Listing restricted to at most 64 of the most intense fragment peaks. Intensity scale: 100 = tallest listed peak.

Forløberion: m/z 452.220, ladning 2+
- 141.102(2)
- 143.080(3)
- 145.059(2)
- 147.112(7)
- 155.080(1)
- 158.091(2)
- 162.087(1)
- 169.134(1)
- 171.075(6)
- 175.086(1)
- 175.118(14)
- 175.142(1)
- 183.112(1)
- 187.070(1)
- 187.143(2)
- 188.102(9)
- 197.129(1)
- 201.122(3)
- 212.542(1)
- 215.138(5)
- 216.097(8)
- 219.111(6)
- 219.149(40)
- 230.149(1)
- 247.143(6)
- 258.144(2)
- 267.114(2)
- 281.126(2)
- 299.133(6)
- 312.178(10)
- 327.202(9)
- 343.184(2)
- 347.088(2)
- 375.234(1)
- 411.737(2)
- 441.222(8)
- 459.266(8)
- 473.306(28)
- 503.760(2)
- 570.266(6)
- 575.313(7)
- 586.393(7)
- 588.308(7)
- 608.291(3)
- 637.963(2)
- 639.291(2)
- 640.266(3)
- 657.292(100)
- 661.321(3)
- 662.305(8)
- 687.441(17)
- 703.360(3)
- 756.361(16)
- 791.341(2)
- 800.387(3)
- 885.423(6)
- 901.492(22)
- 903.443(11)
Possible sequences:
1. FVSEEHR | very strong, 99%
Chemical formula: C39H58N12O13; Monoisotopic mass: 902.4246 Da; Matched intensity: 47%; Backbone bonds with an ion: 6 of 6; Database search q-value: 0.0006; Organism: Homo sapiens; Neutral mass: 902.425 Da
Interpreted peaks:
- 141.102(2) [?]
- 143.080(3) [?]
- 145.059(2) [?]
- 147.112(7) [?]
- 155.080(1) [?]
- 158.091(2) [y1-NH3]
- 162.087(1) [?]
- 169.134(1) [?]
- 171.075(6) [?]
- 175.086(1) [?]
- 175.118(14) [y1]
- 175.142(1) [?]
- 183.112(1) [?]
- 187.070(1) [?]
- 187.143(2) [?]
- 188.102(9) [?]
- 197.129(1) [?]
- 201.122(3) [?]
- 212.542(1) [?]
- 215.138(5) [?]
- 216.097(8) [?]
- 219.111(6) [?]
- 219.149(40) [a2]
- 230.149(1) [?]
- 247.143(6) [b2]
- 258.144(2) [?]
- 267.114(2) [?]
- 281.126(2) [?]
- 299.133(6) [?]
- 312.178(10) [y2]
- 327.202(9) [?]
- 343.184(2) [?]
- 347.088(2) [?]
- 375.234(1) [?]
- 411.737(2) [?]
- 441.222(8) [y3]
- 459.266(8) [?]
- 473.306(28) [?]
- 503.760(2) [?]
- 570.266(6) [y4]
- 575.313(7) [?]
- 586.393(7) [?]
- 588.308(7) [?]
- 608.291(3) [?]
- 637.963(2) [?]
- 639.291(2) [y5-H2O]
- 640.266(3) [y5-NH3]
- 657.292(100) [y5]
- 661.321(3) [?]
- 662.305(8) [?]
- 687.441(17) [?]
- 703.360(3) [?]
- 756.361(16) [y6]
- 791.341(2) [?]
- 800.387(3) [?]
- 885.423(6) [?]
- 901.492(22) [?]
- 903.443(11) [?]

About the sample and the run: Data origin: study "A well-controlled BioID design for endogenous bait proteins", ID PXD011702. The sample is from Homo sapiens. Protease for the digest: trypsin. Data were collected on Q Exactive. The software merged each recognised isotope cluster into one peak at charge 1.